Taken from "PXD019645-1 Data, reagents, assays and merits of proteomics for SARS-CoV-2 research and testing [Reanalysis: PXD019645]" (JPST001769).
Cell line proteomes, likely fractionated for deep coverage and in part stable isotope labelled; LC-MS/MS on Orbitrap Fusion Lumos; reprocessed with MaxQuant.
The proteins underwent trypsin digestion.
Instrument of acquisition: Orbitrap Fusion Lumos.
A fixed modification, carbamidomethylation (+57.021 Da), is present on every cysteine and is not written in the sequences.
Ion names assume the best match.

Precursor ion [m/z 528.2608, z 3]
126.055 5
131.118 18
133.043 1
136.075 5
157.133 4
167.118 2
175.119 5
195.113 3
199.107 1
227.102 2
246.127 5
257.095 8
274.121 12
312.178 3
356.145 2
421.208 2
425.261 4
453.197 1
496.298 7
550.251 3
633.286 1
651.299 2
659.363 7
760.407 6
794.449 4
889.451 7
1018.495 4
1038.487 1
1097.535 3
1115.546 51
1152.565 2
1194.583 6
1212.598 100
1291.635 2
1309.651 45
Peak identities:
- y1+, 175.119
- y2+, 312.178
- y3+, 425.261
- y4+, 496.298
- y5+, 659.363
- y6+, 760.407
- y7+, 889.451
- y8+, 1018.495
- y9+, 1115.546
- y10+, 1212.598
- y11+, 1309.651
- b2+, 274.121
- y9-H2O+, 1097.535
- y10-H2O+, 1194.583
- y11-H2O+, 1291.635
- a2+, 246.127
- int PP-CO, 167.118
- int PP, 195.113
- int PE-CO, 199.107
- int PE, 227.102
- int PEE, 356.145
- int PPPE, 421.208
- int PPEE, 453.197
- int PPPEE, 550.251
- int PPPEET, 651.299
- imm. C(cam), 133.043
- imm. Y, 136.075
Leading candidate: LCPPPEETYALHR
Chance of being right: 0.99
Mods: only the fixed ones
Elemental formula: C70H107N19O21S
Share of listed intensity explained: 87%
Backbone bonds with an ion: 11 of 12
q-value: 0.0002